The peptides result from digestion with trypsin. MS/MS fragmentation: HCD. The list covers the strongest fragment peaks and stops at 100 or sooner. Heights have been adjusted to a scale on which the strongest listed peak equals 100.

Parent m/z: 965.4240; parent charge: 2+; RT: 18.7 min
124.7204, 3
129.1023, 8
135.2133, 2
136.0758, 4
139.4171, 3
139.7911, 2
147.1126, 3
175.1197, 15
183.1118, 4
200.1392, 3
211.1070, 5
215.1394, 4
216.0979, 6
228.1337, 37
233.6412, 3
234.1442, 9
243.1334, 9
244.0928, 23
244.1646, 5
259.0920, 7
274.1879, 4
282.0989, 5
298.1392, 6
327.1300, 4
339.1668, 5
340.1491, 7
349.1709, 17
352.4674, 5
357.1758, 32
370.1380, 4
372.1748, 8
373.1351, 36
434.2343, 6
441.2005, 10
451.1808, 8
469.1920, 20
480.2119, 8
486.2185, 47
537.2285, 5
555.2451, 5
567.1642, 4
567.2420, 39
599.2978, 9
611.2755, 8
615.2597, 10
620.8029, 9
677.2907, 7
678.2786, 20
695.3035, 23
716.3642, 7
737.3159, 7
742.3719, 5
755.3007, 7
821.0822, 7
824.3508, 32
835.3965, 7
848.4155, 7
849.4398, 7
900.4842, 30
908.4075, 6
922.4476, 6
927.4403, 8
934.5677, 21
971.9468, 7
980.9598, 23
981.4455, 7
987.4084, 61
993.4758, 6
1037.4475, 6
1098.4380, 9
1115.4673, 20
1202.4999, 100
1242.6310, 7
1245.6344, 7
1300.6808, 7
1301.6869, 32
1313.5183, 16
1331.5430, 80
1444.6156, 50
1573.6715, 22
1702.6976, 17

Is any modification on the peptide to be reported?
Yes. The peptide carries the following: deamidation on Q10.

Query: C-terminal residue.
Lysine (K)

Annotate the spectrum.
129.1023 y(1)-H2O
136.0758 immonium Y
147.1126 y(1)
200.1392 a(2)
211.1070 b(2)-NH3
215.1394 internal EL-CO
216.0979 internal SQ
228.1337 b(2)
234.1442 y(2)
243.1334 internal EL
244.0928 internal NE
259.0920 internal EE
339.1668 b(3)-H2O
340.1491 b(3)-NH3
349.1709 y(3)
357.1758 b(3)
372.1748 internal EEL
373.1351 internal NEE
469.1920 b(4)-NH3
480.2119 y(4)
486.2185 b(4)
567.2420 y(5)
599.2978 b(5)
677.2907 y(6)-H2O
678.2786 y(6)-NH3
695.3035 y(6)
824.3508 y(7)
987.4084 y(8)
1098.4380 y(9)-NH3
1115.4673 y(9)
1202.4999 y(10)
1313.5183 y(11)-H2O
1331.5430 y(11)
1444.6156 y(12)
1573.6715 y(13)
1702.6976 y(14)

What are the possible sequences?
INEELESQYQ[Deamidated]QSMDSK (prob. 0.99)

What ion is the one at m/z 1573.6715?
It is y(13) at m/z 1573.6715: the last 13 residues (ELESQYQQSMDSK), charge 1+.

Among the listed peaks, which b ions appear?
b2, b3, b4 and b5.